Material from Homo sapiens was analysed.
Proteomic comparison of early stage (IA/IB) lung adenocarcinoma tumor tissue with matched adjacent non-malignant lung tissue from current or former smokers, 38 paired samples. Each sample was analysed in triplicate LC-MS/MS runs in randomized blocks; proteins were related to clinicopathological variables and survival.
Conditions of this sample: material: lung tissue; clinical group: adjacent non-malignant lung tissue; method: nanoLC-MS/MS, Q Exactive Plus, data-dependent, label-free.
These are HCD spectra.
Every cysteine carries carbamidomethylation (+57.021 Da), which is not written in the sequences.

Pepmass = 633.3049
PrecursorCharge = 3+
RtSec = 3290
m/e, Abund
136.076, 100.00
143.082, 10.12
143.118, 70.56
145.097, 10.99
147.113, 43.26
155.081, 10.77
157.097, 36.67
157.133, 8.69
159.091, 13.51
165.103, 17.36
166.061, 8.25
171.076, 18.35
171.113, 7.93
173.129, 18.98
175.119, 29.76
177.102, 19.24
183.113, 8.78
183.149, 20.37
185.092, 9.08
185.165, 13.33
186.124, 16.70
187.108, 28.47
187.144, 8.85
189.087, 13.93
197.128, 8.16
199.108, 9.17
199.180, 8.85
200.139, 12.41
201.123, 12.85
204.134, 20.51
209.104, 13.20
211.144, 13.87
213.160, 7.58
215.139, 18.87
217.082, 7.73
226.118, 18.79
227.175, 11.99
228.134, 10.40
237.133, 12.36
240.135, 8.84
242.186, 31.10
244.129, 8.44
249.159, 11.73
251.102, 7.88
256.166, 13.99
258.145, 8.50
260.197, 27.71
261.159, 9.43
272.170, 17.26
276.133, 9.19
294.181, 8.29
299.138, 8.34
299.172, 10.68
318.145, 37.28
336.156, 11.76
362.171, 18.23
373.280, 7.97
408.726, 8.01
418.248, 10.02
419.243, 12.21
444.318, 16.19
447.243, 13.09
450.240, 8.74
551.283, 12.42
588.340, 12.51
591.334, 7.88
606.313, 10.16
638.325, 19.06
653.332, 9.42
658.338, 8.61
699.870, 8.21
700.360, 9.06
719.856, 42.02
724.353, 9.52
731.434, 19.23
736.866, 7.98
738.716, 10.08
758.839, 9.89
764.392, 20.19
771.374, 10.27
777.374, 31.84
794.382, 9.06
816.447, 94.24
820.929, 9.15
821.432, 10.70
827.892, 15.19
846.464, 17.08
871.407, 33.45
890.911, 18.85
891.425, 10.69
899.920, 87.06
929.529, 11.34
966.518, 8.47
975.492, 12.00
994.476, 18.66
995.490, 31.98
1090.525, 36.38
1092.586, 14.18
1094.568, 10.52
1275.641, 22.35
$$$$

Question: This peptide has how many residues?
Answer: The peptide is 18 residues long.

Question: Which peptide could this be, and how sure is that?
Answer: VGSTDYGKDEDSAEALLK (confidence 99%)

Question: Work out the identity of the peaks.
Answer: 147.113 y_1, 260.197 y_2, 373.280 y_3, 187.144 y_3^2+, 444.318 y_4, 731.434 y_7, 846.464 y_8, 975.492 y_9, 1090.525 y_10, 1275.641 y_12, 638.325 y_12^2+, 719.856 y_13^2+, 777.374 y_14^2+, 827.892 y_15^2+, 871.407 y_16^2+, 899.920 y_17^2+, 157.097 b_2, 244.129 b_3, 242.186 y_2-H2O, 890.911 y_17-H2O^2+, 226.118 b_3-H2O, 136.076 imm(Y)

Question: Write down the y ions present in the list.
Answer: y1, y2, y3, y4, y7, y8, y9, y10, y12, y13, y14, y15, y16 and y17.